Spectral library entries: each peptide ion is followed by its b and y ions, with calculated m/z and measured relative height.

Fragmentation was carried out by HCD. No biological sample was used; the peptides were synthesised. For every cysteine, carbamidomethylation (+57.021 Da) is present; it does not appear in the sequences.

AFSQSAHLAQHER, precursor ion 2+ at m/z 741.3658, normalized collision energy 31
175.12	316	y1
219.11	422	b2
304.16	195	y2
441.22	207	y3
445.73	136	y7++
524.77	240	y9++
569.28	390	y4
632.31	734	y11++
640.32	999	y5
705.85	217	y12++
729.33	208	b7
753.40	832	y6
842.42	240	b8
890.46	916	y7
913.45	129	b9
961.50	597	y8
1048.53	746	y9
1176.59	210	y10
1263.62	329	y11

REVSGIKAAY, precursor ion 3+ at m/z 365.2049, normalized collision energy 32
182.08	511	y1
286.15	999	b2
385.22	463	b3
421.25	177	b8++
452.25	364	y4
456.77	122	b9++
472.25	136	b4
529.27	389	b5
642.36	331	b6
770.45	55	b7

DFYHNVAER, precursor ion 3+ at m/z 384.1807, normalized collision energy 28
175.12	287	y1
188.10	14	y3++
237.64	12	y4++
263.10	69	b2
282.12	3	b4++
304.16	340	y2
339.14	4	b5++
363.19	999	y6++
375.20	760	y3
444.72	833	y7++
474.27	230	y4
518.25	76	y8++
588.31	887	y5
677.27	67	b5
725.37	79	y6
776.34	9	b6
888.43	4	y7

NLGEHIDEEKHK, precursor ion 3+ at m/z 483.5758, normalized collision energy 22
147.11	6	y1
228.13	141	b2
271.16	5	y4++
284.17	7	y2
335.68	8	y5++
518.26	33	y8++
582.79	18	y9++
583.28	8	b10++
611.30	999	y10++
651.81	9	b11++
664.34	21	b6
667.84	86	y11++
670.35	8	y5
785.38	9	y6
908.41	5	b8

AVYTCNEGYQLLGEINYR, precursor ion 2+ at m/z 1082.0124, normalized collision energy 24
171.11	63	b2
175.12	118	y1
334.18	84	b3
338.18	141	y2
435.22	97	b4
452.23	395	y3
565.31	314	y4
595.25	36	b5
694.35	126	y5
709.30	35	b6
751.37	999	y6
784.89	8	y13++
838.34	120	b7
864.46	444	y7
864.90	37	y14++
895.36	39	b8
915.43	96	y15++
977.54	310	y8
996.96	124	y16++
1046.49	3	y17++
1058.42	61	b9
1105.60	274	y9
1186.48	69	b10
1268.66	91	y10
1299.57	109	b11
1325.68	318	y11
1412.65	77	b12
1454.73	93	y12
1469.67	13	b13
1568.77	107	y13
1598.72	23	b14
1711.80	26	b15
1728.80	81	y14
1825.84	2	b16
1829.85	43	y15
1988.91	7	b17
1992.91	9	y16

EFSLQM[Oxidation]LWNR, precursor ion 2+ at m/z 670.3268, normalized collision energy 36
175.12	526	y1
277.12	327	b2
289.16	702	y2
364.15	211	b3
432.21	61	y6++
475.24	999	y3
588.33	995	y4
735.36	865	y5
863.42	960	y6
976.50	239	y7
1063.54	487	y8

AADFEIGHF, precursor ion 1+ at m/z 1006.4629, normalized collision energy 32
258.11	316	b3
303.15	999	y2
360.17	947	y3
405.18	132	b4
473.25	499	y4
534.22	405	b5
602.29	146	y5
647.30	64	b6
704.33	90	b7
749.36	166	y6
841.38	256	b8
864.39	65	y7

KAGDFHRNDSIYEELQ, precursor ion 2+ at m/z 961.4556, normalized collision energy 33
147.08	966	y1
200.14	48	b2
257.16	26	b3
260.16	584	y2
372.19	351	b4
389.20	43	y3
463.73	8	b8++
518.25	30	y4
519.26	53	b5
521.25	140	b9++
564.76	328	b10++
621.30	469	b11++
656.32	89	b6
681.31	45	y5
702.33	18	y11++
702.84	425	b12++
767.36	709	b13++
794.39	11	y6
812.42	74	b7
831.88	999	b14++
881.43	11	y7
888.42	320	b15++
926.46	37	b8
1041.49	219	b9
1110.49	51	y9
1128.52	56	b10
1241.60	129	b11
1266.60	32	y10
1403.66	9	y11
1404.67	40	b12

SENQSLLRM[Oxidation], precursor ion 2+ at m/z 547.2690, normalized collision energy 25
166.05	261	y1
217.08	496	b2
322.15	485	y2
331.12	150	b3
382.21	27	y6++
435.24	467	y3
439.23	398	y7++
459.18	168	b4
464.75	40	b8++
503.75	26	y8++
546.22	96	b5
548.32	381	y4
635.35	999	y5
659.30	65	b6
763.41	333	y6
772.38	42	b7
877.46	600	y7
928.48	217	b8